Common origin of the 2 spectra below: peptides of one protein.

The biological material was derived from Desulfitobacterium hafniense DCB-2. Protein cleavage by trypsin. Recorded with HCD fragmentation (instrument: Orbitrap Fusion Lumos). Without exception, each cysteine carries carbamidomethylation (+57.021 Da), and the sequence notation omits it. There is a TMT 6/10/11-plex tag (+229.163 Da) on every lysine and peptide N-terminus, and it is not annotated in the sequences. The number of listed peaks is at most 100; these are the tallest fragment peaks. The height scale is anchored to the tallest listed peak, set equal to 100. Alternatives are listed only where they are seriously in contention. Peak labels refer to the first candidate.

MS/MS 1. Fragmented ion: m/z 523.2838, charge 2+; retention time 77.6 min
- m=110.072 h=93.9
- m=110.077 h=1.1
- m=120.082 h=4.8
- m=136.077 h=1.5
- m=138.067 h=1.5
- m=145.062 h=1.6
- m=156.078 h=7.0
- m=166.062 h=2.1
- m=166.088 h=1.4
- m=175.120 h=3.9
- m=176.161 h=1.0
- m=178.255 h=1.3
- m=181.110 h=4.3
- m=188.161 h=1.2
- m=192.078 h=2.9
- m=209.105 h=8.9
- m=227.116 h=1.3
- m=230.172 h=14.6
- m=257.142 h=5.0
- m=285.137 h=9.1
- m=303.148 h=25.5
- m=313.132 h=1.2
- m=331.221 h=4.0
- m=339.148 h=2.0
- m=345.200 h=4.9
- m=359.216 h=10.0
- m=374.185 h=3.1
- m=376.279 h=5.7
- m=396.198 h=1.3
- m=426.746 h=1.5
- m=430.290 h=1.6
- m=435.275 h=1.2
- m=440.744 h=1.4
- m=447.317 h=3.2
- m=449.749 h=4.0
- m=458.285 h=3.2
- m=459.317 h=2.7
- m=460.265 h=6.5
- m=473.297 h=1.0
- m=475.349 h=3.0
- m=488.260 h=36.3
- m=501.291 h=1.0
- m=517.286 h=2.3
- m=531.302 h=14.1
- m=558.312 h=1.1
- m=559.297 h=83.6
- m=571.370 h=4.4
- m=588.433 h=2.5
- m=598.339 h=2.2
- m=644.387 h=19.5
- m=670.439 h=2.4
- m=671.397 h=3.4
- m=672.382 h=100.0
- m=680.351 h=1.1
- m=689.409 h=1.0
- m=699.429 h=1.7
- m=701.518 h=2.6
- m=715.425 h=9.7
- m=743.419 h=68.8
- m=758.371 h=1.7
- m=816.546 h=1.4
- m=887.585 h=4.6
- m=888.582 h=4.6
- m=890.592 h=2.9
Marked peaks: immonium H (110.072), immonium F (120.082), y1 (166.088), internal-AH-CO (181.110), internal-AH (209.105), tag ion (230.172), y2-H2O (285.137), y2 (303.148), a1 (331.221), b1 (359.216), y3 (374.185), b6^2 (440.744), a2 (460.265), b2 (488.260), a3 (531.302), y5 (558.312), b3 (559.297), a4 (644.387), b4 (672.382), a5 (715.425), b5 (743.419)
Candidate peptides:
* EEALAHF | 95%

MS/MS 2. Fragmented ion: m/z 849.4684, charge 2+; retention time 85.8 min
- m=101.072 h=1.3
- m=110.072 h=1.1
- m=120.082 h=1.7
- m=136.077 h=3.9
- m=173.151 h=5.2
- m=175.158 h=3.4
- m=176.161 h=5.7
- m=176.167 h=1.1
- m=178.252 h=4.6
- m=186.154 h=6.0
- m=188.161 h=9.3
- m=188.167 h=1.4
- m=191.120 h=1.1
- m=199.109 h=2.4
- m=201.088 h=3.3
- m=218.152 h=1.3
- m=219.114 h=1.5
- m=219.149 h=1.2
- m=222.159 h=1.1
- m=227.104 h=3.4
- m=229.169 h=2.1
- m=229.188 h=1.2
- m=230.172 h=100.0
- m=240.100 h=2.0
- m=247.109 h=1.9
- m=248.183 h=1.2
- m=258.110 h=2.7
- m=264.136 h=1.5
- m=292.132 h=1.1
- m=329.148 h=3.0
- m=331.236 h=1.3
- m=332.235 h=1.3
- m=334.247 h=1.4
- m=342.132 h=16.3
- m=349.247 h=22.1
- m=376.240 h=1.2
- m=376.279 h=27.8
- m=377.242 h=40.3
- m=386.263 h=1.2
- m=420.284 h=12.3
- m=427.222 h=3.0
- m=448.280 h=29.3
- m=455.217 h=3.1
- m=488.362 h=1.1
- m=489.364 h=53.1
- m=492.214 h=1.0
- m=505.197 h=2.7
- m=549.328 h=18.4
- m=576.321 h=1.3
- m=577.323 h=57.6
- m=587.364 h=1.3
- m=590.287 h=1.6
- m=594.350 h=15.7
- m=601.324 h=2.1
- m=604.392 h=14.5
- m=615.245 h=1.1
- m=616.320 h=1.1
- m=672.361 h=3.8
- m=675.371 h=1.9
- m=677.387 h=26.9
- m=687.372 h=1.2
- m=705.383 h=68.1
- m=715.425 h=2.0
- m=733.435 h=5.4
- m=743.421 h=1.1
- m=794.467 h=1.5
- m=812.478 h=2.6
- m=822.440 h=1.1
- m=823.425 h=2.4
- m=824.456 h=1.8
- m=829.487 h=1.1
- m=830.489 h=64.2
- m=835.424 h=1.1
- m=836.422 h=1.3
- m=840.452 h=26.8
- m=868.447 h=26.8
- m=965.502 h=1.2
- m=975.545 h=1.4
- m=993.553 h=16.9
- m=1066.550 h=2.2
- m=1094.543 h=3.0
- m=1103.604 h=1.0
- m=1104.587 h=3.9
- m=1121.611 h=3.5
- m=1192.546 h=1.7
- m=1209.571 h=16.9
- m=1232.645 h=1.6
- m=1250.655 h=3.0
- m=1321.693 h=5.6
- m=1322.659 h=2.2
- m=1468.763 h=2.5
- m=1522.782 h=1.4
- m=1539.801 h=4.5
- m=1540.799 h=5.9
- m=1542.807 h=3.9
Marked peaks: immonium Q (101.072), immonium F (120.082), immonium Y (136.077), internal-PE-CO (199.109), internal-AE (201.088), internal-PE (227.104), tag ion (230.172), internal-EQ-H2O (240.100), internal-EQ (258.110), internal-QY-CO (264.136), internal-QY (292.132), internal-AEQ (329.148), internal-PED (342.132), a1 (349.247), y1 (376.279), b1 (377.242), a2 (420.284), b2 (448.280), internal-PEDL (455.217), y2 (489.364), internal-AEQY (492.214), internal-YPED (505.197), a3 (549.328), b3 (577.323), y3-NH3 (587.364), y3 (604.392), a4 (677.387), b4-H2O (687.372), b4 (705.383), y4-H2O (715.425), y4 (733.435), y5-H2O (812.478), y5 (830.489), a5 (840.452), b5 (868.447), b6 (965.502), y6-H2O (975.545), y6 (993.553), a7 (1066.550), b7 (1094.543), y7-H2O (1103.604), y7-NH3 (1104.587), y7 (1121.611), b8-NH3 (1192.546), b8 (1209.571), y8-H2O (1232.645), y8 (1250.655), y9 (1321.693), b9 (1322.659)
Candidate peptides:
* FAEQYPEDLK | 99%

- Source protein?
  Polyribonucleotide nucleotidyltransferase (pnp, B8FR00).

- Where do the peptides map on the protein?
  EEALAHF (281-287), FAEQYPEDLK (287-296).

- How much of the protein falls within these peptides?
  16 out of 723 residues (2%).